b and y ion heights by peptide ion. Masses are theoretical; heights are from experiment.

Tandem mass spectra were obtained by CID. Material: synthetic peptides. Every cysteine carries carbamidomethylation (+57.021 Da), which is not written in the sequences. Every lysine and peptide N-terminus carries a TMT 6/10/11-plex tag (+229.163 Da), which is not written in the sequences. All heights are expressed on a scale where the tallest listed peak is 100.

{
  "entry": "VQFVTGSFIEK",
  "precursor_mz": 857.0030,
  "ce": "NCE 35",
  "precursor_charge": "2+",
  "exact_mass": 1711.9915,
  "masses": [329.2386, 376.2757, 457.2972, 505.3183, 505.7896, 604.3656, 618.4024, 628.8580, 703.4340, 765.4708, 804.4817, 861.5032, 909.5243, 948.5352, 1010.5720, 1095.6036, 1109.6404, 1208.6876, 1256.7089, 1337.7302, 1384.7673],
  "heights": [25, 33, 41, 32, 1, 51, 19, 1, 61, 22, 33, 5, 55, 19, 100, 15, 45, 29, 46, 35, 47],
  "assignment": ["b1", "y1", "b2", "y2", "y7++", "b3", "y3", "y9++", "b4", "y4", "b5", "b6", "y6", "b7", "y7", "b8", "y8", "b9", "y9", "b10", "y10"]
}

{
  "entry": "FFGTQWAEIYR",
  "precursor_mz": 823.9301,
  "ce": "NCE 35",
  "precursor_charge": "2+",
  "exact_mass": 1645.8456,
  "masses": [338.1823, 377.2386, 451.2664, 524.3070, 533.7695, 562.2802, 580.3090, 581.3285, 635.8144, 651.3461, 682.3762, 810.4348, 837.4254, 965.4839, 996.5141, 1066.5316, 1067.5511, 1123.5531, 1196.5938, 1270.6215, 1309.6779, 1472.7412],
  "heights": [7, 58, 43, 33, 2, 3, 12, 24, 2, 23, 23, 66, 28, 21, 34, 21, 38, 79, 92, 100, 33, 26],
  "assignment": ["y2", "b1", "y3", "b2", "y8++", "y9++", "y4", "b3", "y10++", "y5", "b4", "b5", "y6", "y7", "b6", "y8", "b7", "y9", "b8", "y10", "b9", "b10"]
}

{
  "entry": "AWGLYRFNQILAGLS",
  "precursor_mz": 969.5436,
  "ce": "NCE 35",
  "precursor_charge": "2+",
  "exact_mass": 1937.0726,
  "masses": [301.2073, 487.2866, 544.3081, 619.3376, 657.3922, 683.3669, 726.4039, 739.9089, 796.4510, 820.4555, 831.9695, 860.4802, 917.0223, 976.5566, 1118.6317, 1123.6250, 1237.6680, 1281.6949, 1365.7266, 1451.8005, 1478.8105, 1591.8947, 1637.8799, 1719.9532],
  "heights": [2, 2, 2, 1, 4, 24, 9, 35, 33, 3, 32, 100, 45, 2, 2, 1, 2, 3, 3, 5, 5, 3, 4, 1],
  "assignment": ["b1", "b2", "b3", "b8++", "b4", "b9++", "y13++", "b10++", "b11++", "b5", "b12++", "b13++", "b14++", "b6", "y10", "b7", "b8", "y11", "b9", "y13", "b10", "b11", "y14", "b13"]
}

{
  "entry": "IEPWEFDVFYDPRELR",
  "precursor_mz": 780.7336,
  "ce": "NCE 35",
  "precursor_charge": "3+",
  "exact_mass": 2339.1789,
  "masses": [288.2030, 335.7034, 343.2543, 417.2456, 472.2969, 474.7485, 548.2827, 597.8170, 655.3304, 670.3995, 728.8646, 755.4290, 793.3859, 884.4716, 886.4255, 934.9520, 948.4897, 962.4776, 999.4733, 1026.9989, 1031.5399, 1083.5409, 1095.5582, 1146.5669, 1245.6353, 1392.7037, 1670.7939],
  "heights": [23, 100, 5, 3, 10, 3, 2, 19, 3, 16, 5, 8, 1, 9, 2, 16, 3, 3, 4, 60, 2, 7, 3, 24, 3, 2, 45],
  "assignment": ["y2", "y5++", "b1", "y3", "b2", "y7++", "y8++", "y9++", "y10++", "y5", "y11++", "b4", "y12++", "b5", "y13++", "y14++", "y7", "b13++", "y15++", "b14++", "b6", "b15++", "y8", "b7", "b8", "b9", "b11"]
}

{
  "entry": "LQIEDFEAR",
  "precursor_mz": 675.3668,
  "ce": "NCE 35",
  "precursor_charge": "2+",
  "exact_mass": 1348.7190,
  "masses": [246.1561, 343.2543, 375.1987, 471.3128, 504.2433, 522.2671, 584.3969, 637.2940, 713.4395, 766.3366, 828.4664, 879.4207, 975.5349, 1007.4792, 1104.5775, 1175.6146],
  "heights": [35, 11, 1, 15, 1, 76, 10, 14, 17, 6, 100, 9, 11, 13, 55, 10],
  "assignment": ["y2", "b1", "y3", "b2", "y8++", "y4", "b3", "y5", "b4", "y6", "b5", "y7", "b6", "y8", "b7", "b8"]
}

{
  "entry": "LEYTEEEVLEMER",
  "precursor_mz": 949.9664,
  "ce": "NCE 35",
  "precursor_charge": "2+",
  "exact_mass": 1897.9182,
  "masses": [304.1616, 343.2543, 435.2020, 472.2969, 564.2446, 632.7899, 635.3602, 677.3287, 736.4079, 776.3971, 778.8429, 865.4504, 905.4397, 994.4930, 1034.4823, 1123.5356, 1163.5249, 1222.6041, 1264.5725, 1335.6881, 1427.6359, 1464.7307, 1556.6785, 1595.7712, 1724.8138],
  "heights": [2, 35, 47, 73, 17, 11, 47, 25, 27, 66, 5, 61, 71, 62, 50, 88, 36, 84, 52, 33, 100, 60, 75, 10, 48],
  "assignment": ["y2", "b1", "y3", "b2", "y4", "y10++", "b3", "y5", "b4", "y6", "y12++", "b5", "y7", "b6", "y8", "b7", "y9", "b8", "y10", "b9", "y11", "b10", "y12", "b11", "b12"]
}

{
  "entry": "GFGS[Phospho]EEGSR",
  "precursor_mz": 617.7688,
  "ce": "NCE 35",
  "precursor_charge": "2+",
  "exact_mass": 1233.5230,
  "masses": [175.1190, 262.1510, 287.1917, 319.1725, 401.1424, 434.2601, 448.2150, 474.6766, 491.2816, 577.2576, 658.2799, 744.2560, 787.3225, 801.2775, 916.3651, 948.3459, 973.3865, 1060.4186],
  "heights": [2, 3, 5, 37, 2, 6, 36, 1, 5, 100, 3, 1, 5, 3, 19, 2, 4, 2],
  "assignment": ["y1", "y2", "b1", "y3", "y7++", "b2", "y4", "y8++", "b3", "y5", "b4", "y6", "b5", "y7", "b6", "y8", "b7", "b8"]
}

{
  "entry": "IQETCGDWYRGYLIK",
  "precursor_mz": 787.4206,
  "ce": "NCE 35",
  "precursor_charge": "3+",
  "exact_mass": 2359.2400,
  "masses": [343.2543, 376.2757, 471.3128, 489.3598, 489.8185, 571.3502, 600.3555, 602.4438, 664.3898, 701.4031, 721.9033, 750.4141, 765.5072, 769.8666, 798.3773, 822.5287, 830.4294, 861.4338, 879.9090, 880.9532, 918.4553, 936.4510, 945.4745, 978.6298, 992.9930, 1009.5038, 1033.4822, 1219.5615, 1327.7725, 1382.6249],
  "heights": [6, 15, 5, 9, 3, 3, 8, 8, 100, 4, 3, 4, 58, 9, 1, 14, 4, 3, 5, 19, 2, 12, 5, 2, 7, 25, 44, 4, 3, 2],
  "assignment": ["b1", "y1", "b2", "y2", "y6++", "y7++", "b3", "y3", "y8++", "b4", "y9++", "y10++", "y4", "b10++", "b11++", "y5", "y11++", "b5", "b12++", "y12++", "b6", "b13++", "y13++", "y6", "b14++", "y14++", "b7", "b8", "y8", "b9"]
}

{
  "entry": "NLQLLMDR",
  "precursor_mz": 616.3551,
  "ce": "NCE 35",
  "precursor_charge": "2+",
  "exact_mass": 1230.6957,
  "masses": [175.1190, 290.1459, 344.2131, 421.1864, 457.2972, 534.2704, 585.3558, 647.3545, 698.4398, 775.4131, 811.5239, 888.4971, 942.5644, 1057.5913],
  "heights": [11, 3, 27, 7, 19, 11, 52, 15, 62, 18, 57, 23, 19, 100],
  "assignment": ["y1", "y2", "b1", "y3", "b2", "y4", "b3", "y5", "b4", "y6", "b5", "y7", "b6", "b7"]
}

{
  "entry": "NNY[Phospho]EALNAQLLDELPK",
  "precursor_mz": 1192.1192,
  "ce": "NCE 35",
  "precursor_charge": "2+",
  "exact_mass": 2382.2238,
  "masses": [344.2131, 376.2757, 458.2561, 473.3285, 586.4125, 592.8580, 701.2857, 715.4551, 777.4587, 830.4821, 901.3654, 943.5662, 963.4948, 1014.4495, 1020.5162, 1056.6503, 1128.4924, 1199.5295, 1255.7460, 1327.5881, 1369.7888, 1440.6721, 1482.8729, 1553.9100, 1668.7832, 1682.9526, 1797.8258, 1910.9098, 1925.9823],
  "heights": [2, 10, 3, 100, 20, 2, 6, 52, 1, 49, 22, 23, 1, 31, 2, 25, 37, 12, 21, 24, 27, 18, 12, 35, 52, 5, 19, 43, 2],
  "assignment": ["b1", "y1", "b2", "y2", "y3", "y8++", "b3", "y4", "y12++", "y5", "b5", "y6", "y14++", "b6", "y15++", "y7", "b7", "b8", "y9", "b9", "y10", "b10", "y11", "y12", "b12", "y13", "b13", "b14", "y14"]
}

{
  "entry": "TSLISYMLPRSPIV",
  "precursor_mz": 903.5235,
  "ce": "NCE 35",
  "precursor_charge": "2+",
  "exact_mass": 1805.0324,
  "masses": [328.2231, 331.2179, 415.2551, 418.2499, 531.3340, 571.3562, 581.8181, 638.3601, 644.4180, 668.4090, 694.9022, 696.3995, 731.4501, 738.4182, 739.9156, 781.4930, 788.4420, 844.9840, 894.5134, 912.5335, 1025.5538, 1075.5969, 1138.6379, 1162.6289, 1235.6907, 1275.7130, 1388.7970, 1391.7919, 1475.8291, 1478.8239],
  "heights": [3, 9, 3, 25, 55, 4, 1, 2, 53, 85, 2, 57, 37, 3, 32, 30, 9, 74, 20, 21, 75, 33, 89, 100, 1, 48, 17, 3, 24, 3],
  "assignment": ["y3", "b1", "y4", "b2", "b3", "y5", "y10++", "y11++", "b4", "y6", "y12++", "b10++", "b5", "y13++", "b11++", "y7", "b12++", "b13++", "b6", "y8", "b7", "y9", "b8", "y10", "b9", "y11", "y12", "b10", "y13", "b11"]
}

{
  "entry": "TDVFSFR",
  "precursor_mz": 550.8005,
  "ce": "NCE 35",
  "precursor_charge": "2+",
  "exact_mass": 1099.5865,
  "masses": [175.1190, 322.1874, 331.2179, 409.2194, 446.2448, 545.3132, 556.2878, 655.3562, 692.3817, 770.3832, 779.4137, 926.4821],
  "heights": [10, 4, 5, 4, 100, 5, 4, 98, 26, 10, 29, 12],
  "assignment": ["y1", "y2", "b1", "y3", "b2", "b3", "y4", "y5", "b4", "y6", "b5", "b6"]
}

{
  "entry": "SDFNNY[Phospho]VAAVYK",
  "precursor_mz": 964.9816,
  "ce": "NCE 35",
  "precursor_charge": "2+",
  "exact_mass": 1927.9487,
  "masses": [317.2022, 376.2757, 432.2292, 539.3391, 561.7935, 579.2976, 638.4075, 675.8364, 693.3405, 709.4446, 749.3707, 780.4817, 807.3834, 879.5501, 1050.4131, 1122.5798, 1149.4816, 1220.5187, 1236.6227, 1291.5558, 1350.6656, 1390.6241, 1497.7340, 1553.6875, 1612.7610],
  "heights": [6, 37, 65, 100, 1, 14, 43, 3, 27, 35, 1, 47, 18, 33, 23, 20, 26, 30, 22, 41, 17, 57, 49, 19, 9],
  "assignment": ["b1", "y1", "b2", "y2", "y7++", "b3", "y3", "y9++", "b4", "y4", "y10++", "y5", "b5", "y6", "b6", "y7", "b7", "b8", "y8", "b9", "y9", "b10", "y10", "b11", "y11"]
}